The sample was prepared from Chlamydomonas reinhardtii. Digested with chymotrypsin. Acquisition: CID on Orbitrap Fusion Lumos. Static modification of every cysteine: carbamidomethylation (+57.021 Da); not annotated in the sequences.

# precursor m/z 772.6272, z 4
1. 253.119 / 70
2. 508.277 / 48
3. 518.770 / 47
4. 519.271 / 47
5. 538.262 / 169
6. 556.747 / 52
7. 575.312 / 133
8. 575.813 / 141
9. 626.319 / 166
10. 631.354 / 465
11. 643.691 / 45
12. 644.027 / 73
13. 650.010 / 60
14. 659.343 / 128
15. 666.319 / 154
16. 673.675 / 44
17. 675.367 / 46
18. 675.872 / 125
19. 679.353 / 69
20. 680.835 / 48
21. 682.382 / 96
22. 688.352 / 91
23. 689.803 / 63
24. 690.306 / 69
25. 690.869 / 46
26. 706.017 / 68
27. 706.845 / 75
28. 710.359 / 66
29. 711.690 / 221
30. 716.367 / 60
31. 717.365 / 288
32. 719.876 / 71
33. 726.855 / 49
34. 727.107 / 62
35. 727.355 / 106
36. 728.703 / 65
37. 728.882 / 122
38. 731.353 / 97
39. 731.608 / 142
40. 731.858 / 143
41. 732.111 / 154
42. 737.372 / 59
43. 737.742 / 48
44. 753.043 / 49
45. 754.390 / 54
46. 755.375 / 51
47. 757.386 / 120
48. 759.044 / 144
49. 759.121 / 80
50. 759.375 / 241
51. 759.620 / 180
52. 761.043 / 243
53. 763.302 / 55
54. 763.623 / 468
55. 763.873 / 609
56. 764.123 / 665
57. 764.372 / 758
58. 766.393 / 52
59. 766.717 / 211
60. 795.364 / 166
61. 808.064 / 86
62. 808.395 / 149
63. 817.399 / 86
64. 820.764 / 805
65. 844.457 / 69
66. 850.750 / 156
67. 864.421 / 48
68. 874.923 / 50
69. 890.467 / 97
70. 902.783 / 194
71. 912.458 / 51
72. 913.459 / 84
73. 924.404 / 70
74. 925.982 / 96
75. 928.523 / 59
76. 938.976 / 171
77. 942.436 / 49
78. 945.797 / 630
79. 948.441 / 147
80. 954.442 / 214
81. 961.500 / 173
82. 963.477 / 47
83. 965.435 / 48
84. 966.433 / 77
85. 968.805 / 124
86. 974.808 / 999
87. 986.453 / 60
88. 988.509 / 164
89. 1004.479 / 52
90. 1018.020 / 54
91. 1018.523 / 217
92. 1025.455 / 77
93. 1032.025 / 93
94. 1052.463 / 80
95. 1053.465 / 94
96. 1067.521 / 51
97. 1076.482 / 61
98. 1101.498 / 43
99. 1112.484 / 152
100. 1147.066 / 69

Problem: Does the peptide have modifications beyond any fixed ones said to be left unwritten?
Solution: Yes. Mods: oxidation on M4 and oxidation on M14.

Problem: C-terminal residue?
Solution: Phenylalanine, i.e. F.

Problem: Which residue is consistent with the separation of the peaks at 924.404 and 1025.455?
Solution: Subtraction gives 101.051, which matches the residue mass of threonine (T) (101.048).

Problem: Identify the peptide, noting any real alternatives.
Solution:
* IIAM(+15.99)KEALETDELM(+15.99)QKVSTEEQRESF (near certain, 99%)

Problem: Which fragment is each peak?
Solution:
253.119: y2
538.262: y4
666.319: y5
795.364: y6
924.404: y7
1025.455: y8
1112.484: y9
556.747: y9 2+
864.421: y14 2+
986.453: y16 2+
1101.498: y18 2+
954.442: y24 3+
508.277: b9 2+
680.835: b12 2+
737.372: b13 2+
874.923: b15 2+
938.976: b16 2+
626.319: b16 3+
988.509: b17 2+
659.343: b17 3+
1032.025: b18 2+
688.352: b18 3+
1147.066: b20 2+
808.064: b21 3+
850.750: b22 3+
902.783: b23 3+
945.797: b24 3+
974.808: b25 3+
808.395: b21 3+ isotope

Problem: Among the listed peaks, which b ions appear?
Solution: b9, b12, b13, b15, b16, b17, b18, b20, b21, b22, b23, b24 and b25.

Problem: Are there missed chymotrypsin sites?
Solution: Yes; the enzyme missed 2, after L8 and L13.

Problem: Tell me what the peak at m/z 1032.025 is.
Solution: The identity of the m/z 1032.025 peak is b18 2+: the first 18 residues (IIAMKEALETDELMQKVS), charge 2+.

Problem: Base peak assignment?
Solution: m/z 974.808, ion b25 3+, the first 25 residues (IIAMKEALETDELMQKVSTEEQRES), charge 3+.